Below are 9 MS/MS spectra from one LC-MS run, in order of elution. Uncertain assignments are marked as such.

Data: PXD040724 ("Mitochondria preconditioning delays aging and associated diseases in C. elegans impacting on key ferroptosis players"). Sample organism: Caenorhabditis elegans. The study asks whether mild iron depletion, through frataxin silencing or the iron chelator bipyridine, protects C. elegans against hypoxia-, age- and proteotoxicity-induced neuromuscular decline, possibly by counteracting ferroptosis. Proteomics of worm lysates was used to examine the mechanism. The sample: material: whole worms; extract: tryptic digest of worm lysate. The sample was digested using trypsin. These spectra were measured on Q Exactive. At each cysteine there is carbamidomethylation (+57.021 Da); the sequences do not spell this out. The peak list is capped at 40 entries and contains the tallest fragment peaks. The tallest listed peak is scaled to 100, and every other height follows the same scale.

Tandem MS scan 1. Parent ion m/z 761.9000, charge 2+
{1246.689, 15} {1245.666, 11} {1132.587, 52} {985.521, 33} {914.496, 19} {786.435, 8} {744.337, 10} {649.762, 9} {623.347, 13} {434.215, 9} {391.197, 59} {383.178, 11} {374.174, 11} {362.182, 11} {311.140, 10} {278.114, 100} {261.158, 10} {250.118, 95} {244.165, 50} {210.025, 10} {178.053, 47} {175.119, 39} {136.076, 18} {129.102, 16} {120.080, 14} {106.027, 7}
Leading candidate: NYLFAENVEAKPK
Certainty: fairly high
Molecular formula: C70H107N17O21
Mass error: +1.8 ppm
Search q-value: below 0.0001
Organism: Caenorhabditis elegans
Precursor neutral mass: 1521.785 Da
Matched peaks:
  278.114 b2
  250.118 a2
  391.197 b3
  1132.587 y10
  244.165 y2
  985.521 y9
  914.496 y8
  136.076 Imm-Y
  129.102 y1-18
  120.080 Imm-F
  623.347 y11^2+
  374.174 b3-17
  1245.666 y11
  261.158 internal LF

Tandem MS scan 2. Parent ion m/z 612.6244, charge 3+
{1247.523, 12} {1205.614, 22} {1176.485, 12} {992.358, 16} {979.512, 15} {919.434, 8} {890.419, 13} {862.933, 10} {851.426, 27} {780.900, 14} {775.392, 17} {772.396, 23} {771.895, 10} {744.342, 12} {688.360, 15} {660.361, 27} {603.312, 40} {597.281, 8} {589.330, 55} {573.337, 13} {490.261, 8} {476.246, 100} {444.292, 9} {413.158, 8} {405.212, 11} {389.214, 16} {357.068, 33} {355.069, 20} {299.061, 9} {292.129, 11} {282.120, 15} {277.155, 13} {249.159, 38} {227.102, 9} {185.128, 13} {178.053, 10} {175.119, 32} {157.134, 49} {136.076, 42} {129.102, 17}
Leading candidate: AISGHMFTTDDALSVDR
Certainty: high
Molecular formula: C77H122N22O28S
Mass error: -0.3 ppm
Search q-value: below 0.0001
Organism: Caenorhabditis elegans
Precursor neutral mass: 1834.851 Da
Matched peaks:
  476.246 y4
  589.330 y5
  157.134 a2
  175.119 y1
  660.361 y6
  775.392 y7
  389.214 y3
  282.120 internal SGH
  185.128 b2
  890.419 y8
  1176.485 b11
  1247.523 b12
  744.342 b7
  597.281 b6
  413.158 internal SGHM
Probable co-eluting peptide: LYQLNPEKYDEAVVR (3+, m/z 612.99): b2 277.155, b3 405.212, y4 444.292, y5 573.337, y6 688.360, y7 851.426, y8 979.512, y10 1205.614

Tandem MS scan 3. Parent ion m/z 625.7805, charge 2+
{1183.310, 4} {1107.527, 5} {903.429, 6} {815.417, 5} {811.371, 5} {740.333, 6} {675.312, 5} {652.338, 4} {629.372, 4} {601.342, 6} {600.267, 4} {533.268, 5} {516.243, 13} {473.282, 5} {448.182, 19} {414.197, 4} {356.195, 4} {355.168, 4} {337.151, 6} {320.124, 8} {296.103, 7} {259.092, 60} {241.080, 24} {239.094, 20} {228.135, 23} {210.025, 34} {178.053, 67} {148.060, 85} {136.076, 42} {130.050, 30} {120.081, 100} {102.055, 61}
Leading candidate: FGDQINLDAEE
Certainty: high
Molecular formula: C53H79N13O22
Mass error: +0.1 ppm
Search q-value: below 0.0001
Organism: Caenorhabditis elegans
Precursor neutral mass: 1249.546 Da
Matched peaks:
  120.081 Imm-F
  148.060 y1
  102.055 Imm-E
  259.092 y2-18
  130.050 y1-18
  228.135 internal IN
  448.182 b4
  320.124 b3
  675.312 b6
  414.197 internal GDQI
  356.195 internal QIN

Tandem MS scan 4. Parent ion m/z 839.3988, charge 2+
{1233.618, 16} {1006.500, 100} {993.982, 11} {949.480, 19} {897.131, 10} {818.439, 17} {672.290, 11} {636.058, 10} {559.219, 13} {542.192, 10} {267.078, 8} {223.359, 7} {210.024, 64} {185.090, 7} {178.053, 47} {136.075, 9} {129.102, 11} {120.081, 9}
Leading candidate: SPMENIGMQDSLLSR
Certainty: fairly high
Molecular formula: C68H116N20O25S2
Mass error: -1.9 ppm
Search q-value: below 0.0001
Organism: Caenorhabditis elegans
Precursor neutral mass: 1676.783 Da
Matched peaks:
  1006.500 y9
  949.480 y8
  818.439 y7
  1233.618 y11
  559.219 b5
  542.192 b5-17
  185.090 b2

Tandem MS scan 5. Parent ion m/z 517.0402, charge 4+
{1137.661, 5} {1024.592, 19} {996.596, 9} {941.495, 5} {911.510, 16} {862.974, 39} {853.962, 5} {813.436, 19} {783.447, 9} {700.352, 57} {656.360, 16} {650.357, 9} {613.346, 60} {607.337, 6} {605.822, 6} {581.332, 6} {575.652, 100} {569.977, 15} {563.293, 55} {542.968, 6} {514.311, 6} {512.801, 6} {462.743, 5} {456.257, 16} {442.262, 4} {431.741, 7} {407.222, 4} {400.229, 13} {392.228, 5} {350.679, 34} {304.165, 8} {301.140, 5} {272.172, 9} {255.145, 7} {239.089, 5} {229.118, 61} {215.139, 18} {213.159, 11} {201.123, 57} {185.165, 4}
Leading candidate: VELPFRLPTAQIHYQPR
Certainty: high
Molecular formula: C96H149N27O24
Mass error: +2.3 ppm
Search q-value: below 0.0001
Organism: Caenorhabditis elegans
Precursor neutral mass: 2064.132 Da
Matched peaks:
  229.118 b2
  700.352 y5
  201.123 a2
  563.293 y4
  350.679 y5^2+
  813.436 y6
  400.229 y3
  272.172 y2
  431.741 y14^4+
  255.145 y2-17
  542.968 y13^3+
  514.311 internal LPFR
  605.822 y10^2+
  853.962 y14-17^2+
  941.495 y7
  462.743 y7-17^2+
  407.222 y6^2+

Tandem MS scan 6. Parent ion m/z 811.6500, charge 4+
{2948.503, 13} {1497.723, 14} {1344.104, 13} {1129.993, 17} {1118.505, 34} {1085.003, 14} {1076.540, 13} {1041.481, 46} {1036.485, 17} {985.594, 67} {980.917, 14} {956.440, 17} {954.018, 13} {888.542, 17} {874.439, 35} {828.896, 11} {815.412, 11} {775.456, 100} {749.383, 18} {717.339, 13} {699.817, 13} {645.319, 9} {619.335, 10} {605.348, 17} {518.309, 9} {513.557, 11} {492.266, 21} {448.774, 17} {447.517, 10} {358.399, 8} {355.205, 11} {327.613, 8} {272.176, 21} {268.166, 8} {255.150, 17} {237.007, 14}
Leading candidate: WLEDEKFDVAYTHIYSTCPLGLIHHAK
Certainty: low
Precursor neutral mass: 3242.571 Da
Matched peaks:
  775.456 y7
  985.594 y9
  1041.481 b17-17^2+
  272.176 a2
  492.266 y4
  888.542 y8
  605.348 y5
  1129.993 b18^2+
  355.205 y3
  268.166 internal PLG

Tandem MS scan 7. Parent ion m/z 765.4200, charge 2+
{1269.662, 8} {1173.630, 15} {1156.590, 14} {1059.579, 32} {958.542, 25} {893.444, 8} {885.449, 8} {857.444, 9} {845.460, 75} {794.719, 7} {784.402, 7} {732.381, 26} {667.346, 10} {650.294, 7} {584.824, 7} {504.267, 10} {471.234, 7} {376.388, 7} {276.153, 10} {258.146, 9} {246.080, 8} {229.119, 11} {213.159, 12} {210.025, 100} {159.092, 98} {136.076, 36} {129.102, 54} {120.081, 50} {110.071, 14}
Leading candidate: LGWNTILVEDIEK
Certainty: fairly high
Molecular formula: C70H112N16O22
Mass error: +7.7 ppm
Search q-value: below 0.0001
Organism: Caenorhabditis elegans
Precursor neutral mass: 1528.825 Da
Matched peaks:
  159.092 Imm-W
  845.460 y7
  129.102 y1-18
  1059.579 y9
  732.381 y6
  958.542 y8
  1173.630 y10
  1156.590 y10-17
  213.159 internal LV
  229.119 internal VE
  276.153 y2
  667.346 b6-18
  504.267 y4
  258.146 y2-18
  471.234 b4

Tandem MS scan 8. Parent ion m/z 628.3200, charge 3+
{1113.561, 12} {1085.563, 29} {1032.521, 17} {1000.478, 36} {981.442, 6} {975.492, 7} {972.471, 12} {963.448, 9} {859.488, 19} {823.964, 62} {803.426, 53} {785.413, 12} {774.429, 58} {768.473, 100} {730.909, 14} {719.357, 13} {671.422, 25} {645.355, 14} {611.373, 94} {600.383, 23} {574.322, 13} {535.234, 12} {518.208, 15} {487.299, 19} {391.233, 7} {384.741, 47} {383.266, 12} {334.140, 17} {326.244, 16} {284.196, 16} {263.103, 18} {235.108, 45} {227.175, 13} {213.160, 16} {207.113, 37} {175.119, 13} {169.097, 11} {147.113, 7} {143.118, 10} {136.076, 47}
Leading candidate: QFAGMIAFDVGTAENAIK
Certainty: fairly high
Molecular formula: C84H131N21O26S
Mass error: +4.6 ppm
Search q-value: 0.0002
Organism: Caenorhabditis elegans
Precursor neutral mass: 1881.938 Da
Matched peaks:
  803.426 y8
  518.208 b5-17
  645.355 y6
  719.357 b7
  574.322 y5
  785.413 y8-18
  535.234 b5
  963.448 b9-18
  147.113 y1
  981.442 b9

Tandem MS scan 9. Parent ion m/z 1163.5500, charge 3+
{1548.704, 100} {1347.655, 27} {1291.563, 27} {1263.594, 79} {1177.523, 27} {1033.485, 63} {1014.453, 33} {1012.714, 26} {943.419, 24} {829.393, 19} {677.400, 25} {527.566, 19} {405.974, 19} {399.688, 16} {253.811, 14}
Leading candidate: EIIHAISEEETIYQNAVQENYANMSDTTFK
Certainty: low
Precursor neutral mass: 3487.628 Da
Matched peaks:
  1014.453 y9
  1177.523 y10
  1291.563 y11
  677.400 b6
  943.419 y8